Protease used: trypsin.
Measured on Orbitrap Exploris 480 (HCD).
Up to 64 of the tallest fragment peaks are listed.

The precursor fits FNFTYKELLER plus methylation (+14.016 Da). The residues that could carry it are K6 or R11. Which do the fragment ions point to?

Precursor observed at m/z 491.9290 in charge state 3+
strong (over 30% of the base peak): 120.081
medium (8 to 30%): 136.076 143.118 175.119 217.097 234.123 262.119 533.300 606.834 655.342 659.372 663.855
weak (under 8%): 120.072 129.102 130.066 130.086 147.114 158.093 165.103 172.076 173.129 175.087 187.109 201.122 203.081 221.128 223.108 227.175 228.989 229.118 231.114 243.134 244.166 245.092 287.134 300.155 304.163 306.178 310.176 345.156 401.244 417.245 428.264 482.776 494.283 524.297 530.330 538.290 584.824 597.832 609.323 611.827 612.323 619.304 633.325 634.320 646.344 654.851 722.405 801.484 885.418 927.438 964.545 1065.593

The site is K6: FNFTYK(+14.02)ELLER. y1+ at 175.119, y4+ at 530.330 and y5+ at 659.372 will fit K6 but will not fit R11.

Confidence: 0.90
Peaks accounted for:
120.08: imm. F
606.83: y9++
663.86: y10++
655.34: y10-NH3++
175.12: y1+
533.30: y8++
659.37: y5+
234.12: a2+
262.12: b2+
136.08: imm. Y
482.78: y7++
401.24: y6++
801.48: y6+
245.09: b2-NH3+
964.55: y7+
530.33: y4+
417.25: y3+
1065.59: y8+
597.83: y9-H2O++
304.16: y2+
524.30: y8-H2O++
227.18: internal LL
158.09: y1-NH3+
654.85: y10-H2O++
287.13: y2-NH3+
243.13: internal EL